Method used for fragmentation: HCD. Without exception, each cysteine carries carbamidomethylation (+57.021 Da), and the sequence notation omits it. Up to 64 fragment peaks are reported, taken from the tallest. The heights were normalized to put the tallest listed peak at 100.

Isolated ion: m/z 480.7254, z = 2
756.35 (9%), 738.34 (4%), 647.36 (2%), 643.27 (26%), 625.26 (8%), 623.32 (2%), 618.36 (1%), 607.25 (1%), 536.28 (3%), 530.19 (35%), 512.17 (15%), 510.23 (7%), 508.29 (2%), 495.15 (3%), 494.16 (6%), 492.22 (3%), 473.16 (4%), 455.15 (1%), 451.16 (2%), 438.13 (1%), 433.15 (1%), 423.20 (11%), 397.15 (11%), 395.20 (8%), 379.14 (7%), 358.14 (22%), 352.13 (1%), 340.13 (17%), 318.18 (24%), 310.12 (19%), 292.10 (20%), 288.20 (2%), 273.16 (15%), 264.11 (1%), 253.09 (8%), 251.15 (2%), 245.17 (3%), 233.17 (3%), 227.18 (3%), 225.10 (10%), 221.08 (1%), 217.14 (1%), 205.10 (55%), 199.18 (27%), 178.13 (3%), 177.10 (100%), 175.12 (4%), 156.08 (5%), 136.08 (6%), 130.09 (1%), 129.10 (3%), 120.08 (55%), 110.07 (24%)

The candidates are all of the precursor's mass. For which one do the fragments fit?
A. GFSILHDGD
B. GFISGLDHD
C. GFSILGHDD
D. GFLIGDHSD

Final answer: D, GFLIGDHSD. Tally of matched b and y ions: 2 for A, 4 for B, 2 for C and 8 for D.

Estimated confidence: 99%
Fragment annotation: 177.10 = a2, 205.10 = b2, 120.08 = imm(F), 530.19 = y5, 199.18 = internal-LI-CO, 643.27 = y6, 110.07 = imm(H), 318.18 = b3, 358.14 = y3, 310.12 = internal-GDH, 340.13 = y3-H2O, 512.17 = y5-H2O, 423.20 = internal-IGDH, 397.15 = internal-GDHS, 225.10 = internal-HS, 756.35 = y7, 625.26 = y6-H2O, 253.09 = internal-DH, 473.16 = y4, 738.34 = y7-H2O, 227.18 = internal-LI, 455.15 = y4-H2O, 221.08 = y2